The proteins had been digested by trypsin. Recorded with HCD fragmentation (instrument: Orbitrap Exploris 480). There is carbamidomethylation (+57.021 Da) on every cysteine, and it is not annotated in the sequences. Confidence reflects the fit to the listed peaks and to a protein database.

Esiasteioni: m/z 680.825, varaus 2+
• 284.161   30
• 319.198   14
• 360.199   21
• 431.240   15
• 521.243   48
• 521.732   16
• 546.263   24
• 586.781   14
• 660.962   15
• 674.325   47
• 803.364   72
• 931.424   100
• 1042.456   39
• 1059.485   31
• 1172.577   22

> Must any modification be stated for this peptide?
No.

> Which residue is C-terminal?
Arginine, i.e. R.

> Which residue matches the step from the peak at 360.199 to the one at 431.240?
The two peaks differ by 71.041; this matches alanine (A), residue mass 71.037.

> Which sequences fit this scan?
TSLQQEQDANAR (0.99)

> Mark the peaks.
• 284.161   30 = b3-H2O
• 319.198   14 = ?
• 360.199   21 = y3
• 431.240   15 = y4
• 521.243   48 = y9-H2O++
• 521.732   16 = y9-NH3++
• 546.263   24 = y5
• 586.781   14 = y10++
• 660.962   15 = ?
• 674.325   47 = y6
• 803.364   72 = y7
• 931.424   100 = y8
• 1042.456   39 = y9-NH3
• 1059.485   31 = y9
• 1172.577   22 = y10

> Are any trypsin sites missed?
Missed cleavages: none.

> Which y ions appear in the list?
y3, y4, y5, y6, y7, y8, y9 and y10.

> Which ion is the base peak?
The ion y8 gives the peak at m/z 931.424; it corresponds to the last 8 residues (QEQDANAR), charge 1+.

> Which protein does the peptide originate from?
Zinc finger/thioredoxin putative domain-containing protein (MXAN_3468, Q1D6Q8), residues 608 to 619.